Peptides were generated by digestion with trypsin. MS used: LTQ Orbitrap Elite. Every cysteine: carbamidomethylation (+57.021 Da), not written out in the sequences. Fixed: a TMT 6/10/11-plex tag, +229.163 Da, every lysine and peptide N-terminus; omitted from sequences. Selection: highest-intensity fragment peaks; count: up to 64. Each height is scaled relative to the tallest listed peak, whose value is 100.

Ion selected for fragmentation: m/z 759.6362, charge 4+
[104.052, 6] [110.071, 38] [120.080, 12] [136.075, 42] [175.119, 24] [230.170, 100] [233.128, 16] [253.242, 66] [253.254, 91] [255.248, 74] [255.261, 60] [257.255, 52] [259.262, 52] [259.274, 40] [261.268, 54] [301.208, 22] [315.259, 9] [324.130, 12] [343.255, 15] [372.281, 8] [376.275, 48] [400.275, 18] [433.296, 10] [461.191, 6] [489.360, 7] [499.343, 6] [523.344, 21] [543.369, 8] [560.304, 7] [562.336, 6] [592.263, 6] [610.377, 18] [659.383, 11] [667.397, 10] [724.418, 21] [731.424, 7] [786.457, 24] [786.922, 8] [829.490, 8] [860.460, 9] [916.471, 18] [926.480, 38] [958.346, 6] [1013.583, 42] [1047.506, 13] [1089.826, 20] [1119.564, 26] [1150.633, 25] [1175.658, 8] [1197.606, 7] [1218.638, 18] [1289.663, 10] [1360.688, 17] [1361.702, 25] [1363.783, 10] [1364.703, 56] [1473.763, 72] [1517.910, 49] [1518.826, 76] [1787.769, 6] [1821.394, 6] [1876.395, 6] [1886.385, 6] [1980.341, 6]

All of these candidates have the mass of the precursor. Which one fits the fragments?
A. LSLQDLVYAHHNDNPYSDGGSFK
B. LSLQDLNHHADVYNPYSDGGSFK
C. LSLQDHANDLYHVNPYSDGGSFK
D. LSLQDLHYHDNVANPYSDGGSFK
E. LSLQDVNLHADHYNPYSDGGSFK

Choose B, LSLQDLNHHADVYNPYSDGGSFK.

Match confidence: confident
What each peak is: imm(H) = 110.07; imm(F) = 120.08; imm(Y) = 136.08; cleaved tag = 230.17; a1 = 315.26; internal HAD = 324.13; b1 = 343.26; y1 = 376.28; internal HHAD = 461.19; y2 = 523.34; b3 = 543.37; y3 = 610.38; y4 = 667.40; y5 = 724.42; b5 = 786.46; b12^2+ = 786.92; b14-H2O^2+ = 916.47; y7 = 926.48; b7 = 1013.58; b8 = 1150.63; b11 = 1473.76
Probable second peptide in the scan: AVCVEAGMIALR (2+), giving y1 = 175.12; b2 = 400.28; b3 = 560.30; y7 = 731.42; y8 = 860.46; y10 = 1119.56; y11 = 1218.64